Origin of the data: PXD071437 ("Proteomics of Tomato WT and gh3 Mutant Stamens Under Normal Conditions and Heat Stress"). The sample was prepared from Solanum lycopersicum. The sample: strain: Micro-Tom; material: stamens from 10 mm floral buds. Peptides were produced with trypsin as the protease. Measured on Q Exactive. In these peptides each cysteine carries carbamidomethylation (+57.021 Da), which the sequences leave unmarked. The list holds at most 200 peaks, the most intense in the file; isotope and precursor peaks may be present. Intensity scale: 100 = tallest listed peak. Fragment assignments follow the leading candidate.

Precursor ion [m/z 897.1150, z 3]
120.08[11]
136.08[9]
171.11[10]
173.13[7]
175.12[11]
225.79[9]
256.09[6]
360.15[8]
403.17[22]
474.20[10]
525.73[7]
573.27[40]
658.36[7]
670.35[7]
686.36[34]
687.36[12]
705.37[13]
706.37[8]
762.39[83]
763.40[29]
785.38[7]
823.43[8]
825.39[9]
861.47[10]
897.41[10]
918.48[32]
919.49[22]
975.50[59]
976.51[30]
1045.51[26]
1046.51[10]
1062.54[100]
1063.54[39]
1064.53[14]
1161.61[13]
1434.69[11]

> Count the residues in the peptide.
26 residues.

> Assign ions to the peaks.
1062.54 y(11)
762.39 y(7)
975.50 y(10)
573.27 b(5)
1063.54 y(11) isotope
686.36 b(6)
918.48 y(9)
976.51 y(10) isotope
763.40 y(7) isotope
1045.51 b(9)
919.49 y(9) isotope
403.17 internal-ICE
1064.53 y(11) 2nd isotope
1161.61 y(12)
705.37 y(6)
687.36 b(6) isotope
120.08 imm. F
175.12 y(1)
474.20 internal-AICE
861.47 y(8)
1046.51 b(9) isotope
171.11 b(2)
706.37 y(6) isotope
360.15 internal-PFD
658.36 a(6)

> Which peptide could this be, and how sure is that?
VAICELPFDPIGSEVSGGVGGTCVLR
Estimated confidence: confident, 99%

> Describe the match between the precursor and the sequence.
The expected m/z is 897.1157, making the error -0.7 ppm.